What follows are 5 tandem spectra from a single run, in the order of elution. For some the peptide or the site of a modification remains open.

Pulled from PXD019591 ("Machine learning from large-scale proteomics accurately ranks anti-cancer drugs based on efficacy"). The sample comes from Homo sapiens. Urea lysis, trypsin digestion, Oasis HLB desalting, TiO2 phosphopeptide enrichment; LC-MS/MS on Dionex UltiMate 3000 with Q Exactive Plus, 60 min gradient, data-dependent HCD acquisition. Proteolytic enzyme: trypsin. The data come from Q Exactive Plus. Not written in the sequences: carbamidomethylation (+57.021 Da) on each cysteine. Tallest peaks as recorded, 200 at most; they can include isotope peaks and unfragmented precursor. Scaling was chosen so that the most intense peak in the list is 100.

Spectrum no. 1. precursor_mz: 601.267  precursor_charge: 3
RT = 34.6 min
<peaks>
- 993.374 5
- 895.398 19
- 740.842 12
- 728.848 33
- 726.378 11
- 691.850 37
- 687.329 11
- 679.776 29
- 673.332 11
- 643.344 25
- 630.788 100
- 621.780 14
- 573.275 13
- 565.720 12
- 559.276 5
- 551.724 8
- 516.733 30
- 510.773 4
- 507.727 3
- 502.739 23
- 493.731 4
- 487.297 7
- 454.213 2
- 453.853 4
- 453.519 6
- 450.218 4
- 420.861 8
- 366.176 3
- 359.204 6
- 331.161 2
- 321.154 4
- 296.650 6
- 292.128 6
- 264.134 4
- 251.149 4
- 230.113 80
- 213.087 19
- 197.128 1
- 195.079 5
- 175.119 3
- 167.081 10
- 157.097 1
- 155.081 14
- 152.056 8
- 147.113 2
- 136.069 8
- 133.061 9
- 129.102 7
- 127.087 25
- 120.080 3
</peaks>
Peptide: S[Phospho]RSHTSEGAHLDITPN - low; or SRS[Phospho]HTSEGAHLDITPN - very low
Same sequence; the site is what is uncertain.
Neutral mass: 1800.779 Da
Peaks accounted for (first sequence): 133.061 y1; 230.113 y2; 331.161 y3; 559.276 y5; 993.374 b9; 565.720 b10^2+; 679.776 b12^2+; 213.087 y2-NH3; 450.218 b4-H3PO4; 895.398 b9-H3PO4; 516.733 b10-H3PO4^2+; 573.275 b11-H3PO4^2+; 630.788 b12-H3PO4^2+; 687.329 b13-H3PO4^2+; 251.149 internal-HL; 366.176 internal-HLD

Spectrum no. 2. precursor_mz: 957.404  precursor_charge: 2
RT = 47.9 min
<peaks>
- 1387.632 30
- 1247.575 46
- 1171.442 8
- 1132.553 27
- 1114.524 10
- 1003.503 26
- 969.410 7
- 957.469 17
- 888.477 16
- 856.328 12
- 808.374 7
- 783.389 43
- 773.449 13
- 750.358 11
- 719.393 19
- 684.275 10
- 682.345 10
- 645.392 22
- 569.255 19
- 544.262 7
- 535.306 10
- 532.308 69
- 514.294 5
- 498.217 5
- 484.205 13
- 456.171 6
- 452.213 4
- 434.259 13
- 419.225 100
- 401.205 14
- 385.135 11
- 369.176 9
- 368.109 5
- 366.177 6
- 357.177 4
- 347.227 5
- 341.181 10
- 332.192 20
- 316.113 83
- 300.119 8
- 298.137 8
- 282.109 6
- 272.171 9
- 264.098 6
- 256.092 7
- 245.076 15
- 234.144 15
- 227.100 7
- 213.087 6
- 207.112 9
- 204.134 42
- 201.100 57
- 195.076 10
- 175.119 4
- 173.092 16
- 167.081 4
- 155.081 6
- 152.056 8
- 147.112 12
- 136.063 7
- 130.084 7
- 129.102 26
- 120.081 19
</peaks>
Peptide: AEDIS[Phospho]ADEDDQILSQGK - very high
Formula: C74H121N20O37P
Explained intensity: 58%
Bond coverage: 12 of 16
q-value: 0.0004
Neutral mass: 1912.793 Da
Order not fixed by the main ion series: A1-D3, I4-A6
Peaks accounted for: 147.112 y1; 204.134 y2; 332.192 y3; 419.225 y4; 532.308 y5; 645.392 y6; 773.449 y7; 888.477 y8; 1003.503 y9; 1132.553 y10; 1247.575 y11; 316.113 b3; 129.102 y1-H2O; 130.084 y1-NH3; 514.294 y5-H2O; 1387.632 y13-H3PO4; 808.374 y15-H3PO4^2+; 498.217 b5-H3PO4; 569.255 b6-H3PO4; 1171.442 b11-H3PO4; 173.092 a2; 245.076 internal-ED; 357.177 internal-DQI

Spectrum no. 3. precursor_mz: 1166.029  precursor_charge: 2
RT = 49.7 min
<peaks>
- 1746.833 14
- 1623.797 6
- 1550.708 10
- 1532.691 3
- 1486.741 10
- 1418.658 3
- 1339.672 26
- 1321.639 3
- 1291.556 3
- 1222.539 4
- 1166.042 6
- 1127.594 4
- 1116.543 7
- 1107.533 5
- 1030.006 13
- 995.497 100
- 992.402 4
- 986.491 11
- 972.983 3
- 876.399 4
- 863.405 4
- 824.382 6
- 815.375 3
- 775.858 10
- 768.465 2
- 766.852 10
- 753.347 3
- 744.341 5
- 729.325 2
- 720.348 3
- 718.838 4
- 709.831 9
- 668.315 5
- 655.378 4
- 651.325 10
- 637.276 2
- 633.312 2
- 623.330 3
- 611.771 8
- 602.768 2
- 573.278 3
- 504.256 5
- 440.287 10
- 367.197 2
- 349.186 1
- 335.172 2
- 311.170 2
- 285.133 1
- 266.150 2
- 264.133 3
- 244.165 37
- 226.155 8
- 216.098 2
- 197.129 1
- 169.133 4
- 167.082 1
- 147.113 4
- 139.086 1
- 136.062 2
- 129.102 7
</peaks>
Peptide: SSS[Phospho]PPATHFPDETEITNPVPK - high; or S[Phospho]SSPPATHFPDETEITNPVPK - very low
Same sequence; the site is what is uncertain.
Formula: C99H152N25O38P
Explained intensity: 62%
Bond coverage: 10 of 20
Neutral mass: 2330.043 Da
Order not fixed by the main ion series: S1-S3, P4-T7, P10-D11, E12-E14, T16-N17, P18-V19
Peaks accounted for (first sequence): 147.113 y1; 244.165 y2; 440.287 y4; 655.378 y6; 768.465 y7; 1127.594 y10; 1339.672 y12; 1486.741 y13; 1623.797 y14; 995.497 y18^2+; 129.102 y1-H2O; 226.155 y2-H2O; 986.491 y18-H2O^2+; 1030.006 y19-H3PO4^2+; 169.133 internal-PV-CO; 197.129 internal-PV; 216.098 internal-TN; 266.150 internal-PPA; 285.133 internal-HF; 311.170 internal-NPV; 367.197 internal-PPAT; 504.256 internal-PPATH; 651.325 internal-PPATHF

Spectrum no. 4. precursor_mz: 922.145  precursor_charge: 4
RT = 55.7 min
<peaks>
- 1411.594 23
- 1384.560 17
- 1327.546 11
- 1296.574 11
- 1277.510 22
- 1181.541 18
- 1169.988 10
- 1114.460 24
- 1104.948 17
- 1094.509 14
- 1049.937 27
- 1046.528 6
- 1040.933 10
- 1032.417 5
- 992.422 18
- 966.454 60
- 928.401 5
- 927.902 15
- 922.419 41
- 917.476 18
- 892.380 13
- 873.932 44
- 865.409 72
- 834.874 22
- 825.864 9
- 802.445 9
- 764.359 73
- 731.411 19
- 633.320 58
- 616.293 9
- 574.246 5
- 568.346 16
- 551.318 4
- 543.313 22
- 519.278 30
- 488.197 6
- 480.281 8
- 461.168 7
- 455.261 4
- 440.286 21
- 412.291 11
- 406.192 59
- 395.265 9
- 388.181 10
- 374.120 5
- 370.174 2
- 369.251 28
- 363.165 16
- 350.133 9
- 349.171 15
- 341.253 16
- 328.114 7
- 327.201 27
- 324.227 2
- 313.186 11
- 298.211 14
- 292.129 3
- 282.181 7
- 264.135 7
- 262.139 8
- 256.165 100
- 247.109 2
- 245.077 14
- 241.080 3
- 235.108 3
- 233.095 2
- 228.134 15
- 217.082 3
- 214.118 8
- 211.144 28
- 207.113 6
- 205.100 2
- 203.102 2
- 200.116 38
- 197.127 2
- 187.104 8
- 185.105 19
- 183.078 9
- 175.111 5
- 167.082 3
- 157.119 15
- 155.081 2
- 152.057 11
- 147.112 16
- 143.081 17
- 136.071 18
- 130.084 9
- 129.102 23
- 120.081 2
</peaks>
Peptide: AALLAQYADVTDEEDEADEKDDSGAT[Phospho]TM[Oxidation]NIGSDK as its M+1 isotope - low; or AALLAQYADVTDEEDEADEKDDS[Phospho]GATTM[Oxidation]NIGSDK as its M+1 isotope - very low; or AALLAQYADVTDEEDEADEKDDSGATT[Phospho]M[Oxidation]NIGSDK as its M+1 isotope - very low; or AALLAQYADVT[Phospho]DEEDEADEKDDSGATTM[Oxidation]NIGSDK as its M+1 isotope - very low
Same sequence; the site is what is uncertain.
Neutral mass: 3684.551 Da (M+1 peak)
Peaks accounted for (first sequence): 147.112 y1; 262.139 y2; 349.171 y3; 406.192 y4; 519.278 y5; 633.320 y6; 1277.510 y12; 143.081 b2; 256.165 b3; 369.251 b4; 440.286 b5; 568.346 b6; 731.411 b7; 802.445 b8; 917.476 b9; 129.102 y1-H2O; 130.084 y1-NH3; 388.181 y4-H2O; 616.293 y6-NH3; 551.318 b6-NH3; 341.253 a4; 412.291 a5; 298.211 internal-ALL; 313.186 internal-LAQ; 350.133 internal-YAD; 363.165 internal-AQY; 374.120 internal-DEE; 488.197 internal-DEKD

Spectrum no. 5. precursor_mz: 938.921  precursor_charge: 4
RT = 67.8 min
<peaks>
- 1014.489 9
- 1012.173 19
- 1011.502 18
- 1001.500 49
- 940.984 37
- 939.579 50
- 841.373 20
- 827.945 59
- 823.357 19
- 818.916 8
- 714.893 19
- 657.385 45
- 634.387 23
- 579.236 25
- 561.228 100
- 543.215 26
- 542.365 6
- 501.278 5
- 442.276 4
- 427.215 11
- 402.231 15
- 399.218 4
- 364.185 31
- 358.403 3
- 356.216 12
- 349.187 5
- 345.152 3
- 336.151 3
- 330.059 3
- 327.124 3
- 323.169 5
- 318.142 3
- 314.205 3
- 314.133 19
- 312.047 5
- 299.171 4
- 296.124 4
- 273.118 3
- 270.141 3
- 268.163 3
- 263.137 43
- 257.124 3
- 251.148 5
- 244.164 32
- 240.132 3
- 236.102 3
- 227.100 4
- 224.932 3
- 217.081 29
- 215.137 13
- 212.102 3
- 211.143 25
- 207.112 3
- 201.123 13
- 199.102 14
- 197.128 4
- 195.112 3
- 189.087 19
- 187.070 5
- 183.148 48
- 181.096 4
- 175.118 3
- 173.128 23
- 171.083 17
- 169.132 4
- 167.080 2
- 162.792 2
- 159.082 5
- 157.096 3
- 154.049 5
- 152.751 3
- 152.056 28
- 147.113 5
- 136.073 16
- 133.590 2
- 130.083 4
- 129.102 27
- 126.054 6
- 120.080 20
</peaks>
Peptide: SEPLPTFNQFS[Phospho]PIS[Phospho]S[Phospho]PEPEDPIKDNGFGIKPK - moderate; or SEPLPT[Phospho]FNQFS[Phospho]PISS[Phospho]PEPEDPIKDNGFGIKPK - very low
Same sequence; the site is what is uncertain.
Neutral mass: 3751.655 Da
Peaks accounted for (first sequence): 147.113 y1; 244.164 y2; 542.365 y5; 657.385 y12^2+; 714.893 y13^2+; 827.945 y15^2+; 940.984 y17^2+; 217.081 b2; 314.133 b3; 427.215 b4; 1014.489 b9; 129.102 y1-H2O; 130.083 y1-NH3; 296.124 b3-H2O; 189.087 a2; 120.080 immonium F